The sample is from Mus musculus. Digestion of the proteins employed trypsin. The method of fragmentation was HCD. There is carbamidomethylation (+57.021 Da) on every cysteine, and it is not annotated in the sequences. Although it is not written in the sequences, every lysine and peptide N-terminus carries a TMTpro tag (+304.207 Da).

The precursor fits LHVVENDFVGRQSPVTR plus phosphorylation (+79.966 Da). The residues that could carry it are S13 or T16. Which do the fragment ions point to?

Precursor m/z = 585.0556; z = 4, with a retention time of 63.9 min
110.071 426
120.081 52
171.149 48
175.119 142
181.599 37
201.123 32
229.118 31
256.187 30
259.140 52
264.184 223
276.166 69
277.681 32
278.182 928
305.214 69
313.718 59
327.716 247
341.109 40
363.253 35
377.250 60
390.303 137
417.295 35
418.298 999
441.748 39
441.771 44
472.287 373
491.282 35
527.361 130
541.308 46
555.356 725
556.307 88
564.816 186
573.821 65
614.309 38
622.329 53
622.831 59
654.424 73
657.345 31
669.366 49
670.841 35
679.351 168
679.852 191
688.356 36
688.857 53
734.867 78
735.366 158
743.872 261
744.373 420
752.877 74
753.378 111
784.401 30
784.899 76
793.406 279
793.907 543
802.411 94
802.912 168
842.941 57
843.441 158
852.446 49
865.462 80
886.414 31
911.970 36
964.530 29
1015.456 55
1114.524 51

Site = S13; peptide = LHVVENDFVGRQS[Phospho]PVTR. Compatible with y2 at 276.166 and y4 at 472.287: S13. Not compatible: T16.

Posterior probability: 99%
Peak identities:
110.071  H immonium
120.081  F immonium
175.119  y1
201.123  int. VT
229.118  int. VE
259.140  y2-NH3
276.166  y2
278.182  b2++
305.214  tag ion
327.716  b3++
377.250  b4++
390.303  a1
418.298  b1
441.748  y8-H3PO4++
441.771  b5++
472.287  y4
491.282  y9-H3PO4++
527.361  a2
541.308  y5-H3PO4
555.356  b2
556.307  b7++
564.816  y10-H3PO4++
622.329  y11-H3PO4++
622.831  y11-H3PO4++ isotope
654.424  b3
669.366  y6-H3PO4
679.351  y12-H3PO4++
679.852  y12-H3PO4++ isotope
743.872  y13-H3PO4++
744.373  y13-H3PO4++ isotope
793.406  y14-H3PO4++
842.941  y15-H3PO4++